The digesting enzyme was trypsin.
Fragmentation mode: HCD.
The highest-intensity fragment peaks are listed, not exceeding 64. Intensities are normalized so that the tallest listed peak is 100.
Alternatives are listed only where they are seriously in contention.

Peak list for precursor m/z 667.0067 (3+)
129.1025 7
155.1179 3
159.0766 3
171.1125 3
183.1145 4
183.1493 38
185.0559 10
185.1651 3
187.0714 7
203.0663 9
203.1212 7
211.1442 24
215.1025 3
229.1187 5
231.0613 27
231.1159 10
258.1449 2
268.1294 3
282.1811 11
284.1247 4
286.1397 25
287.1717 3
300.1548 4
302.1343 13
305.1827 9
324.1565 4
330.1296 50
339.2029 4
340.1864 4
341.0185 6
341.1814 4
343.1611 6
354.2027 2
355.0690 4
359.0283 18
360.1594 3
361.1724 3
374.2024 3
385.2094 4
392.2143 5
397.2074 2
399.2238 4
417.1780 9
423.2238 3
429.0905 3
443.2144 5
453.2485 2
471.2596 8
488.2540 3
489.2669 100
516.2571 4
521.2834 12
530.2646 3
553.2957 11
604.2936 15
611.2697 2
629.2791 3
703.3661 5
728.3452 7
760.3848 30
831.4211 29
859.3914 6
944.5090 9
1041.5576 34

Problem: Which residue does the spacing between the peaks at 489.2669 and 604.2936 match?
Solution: Delta = 115.0267; match: aspartate (D) (residue mass 115.0269).

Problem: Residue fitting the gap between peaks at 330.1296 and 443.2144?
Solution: The peaks are 113.0848 apart, matching leucine or isoleucine (L/I) with residue mass 113.0841.

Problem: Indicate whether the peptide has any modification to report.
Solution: No, nothing to report.

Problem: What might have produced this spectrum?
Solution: DDVIGEVMVPLAGVDPSTGK, near certain

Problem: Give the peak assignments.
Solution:
* 305.18 = y3
* 392.21 = y4
* 489.27 = y5
* 604.29 = y6
* 703.37 = y7
* 760.38 = y8
* 831.42 = y9
* 944.51 = y10
* 1041.56 = y11
* 521.28 = y11++
* 231.06 = b2
* 330.13 = b3
* 443.21 = b4
* 629.28 = b6
* 728.35 = b7
* 859.39 = b8
* 129.10 = y1-H2O
* 287.17 = y3-H2O
* 374.20 = y4-H2O
* 471.26 = y5-H2O
* 611.27 = b6-H2O
* 203.07 = a2
* 302.13 = a3
* 159.08 = internal TG
* 171.11 = internal IG
* 183.15 = internal PL-CO
* 187.07 = internal GE
* 203.12 = internal VM-CO
* 211.14 = internal PL
* 215.10 = internal DV
* 229.12 = internal EV
* 231.12 = internal VM
* 268.13 = internal GEV-H2O
* 282.18 = internal PLA
* 286.14 = internal GEV
* 300.15 = internal IGE
* 339.20 = internal PLAG
* 343.16 = internal AGVD
* 360.16 = internal EVM
* 385.21 = internal DVIG
* 399.22 = internal VIGE
* 417.18 = internal GEVM
* 553.30 = internal PLAGVD

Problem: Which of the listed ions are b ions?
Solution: b2, b3, b4, b6, b7 and b8.

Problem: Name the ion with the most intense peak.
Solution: The ion y5 accounts for m/z 489.2669: the last 5 residues (PSTGK), charge 1+.

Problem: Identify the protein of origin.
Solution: Synaptotagmin-11 (SYT11, Q9BT88), residues 255 to 274.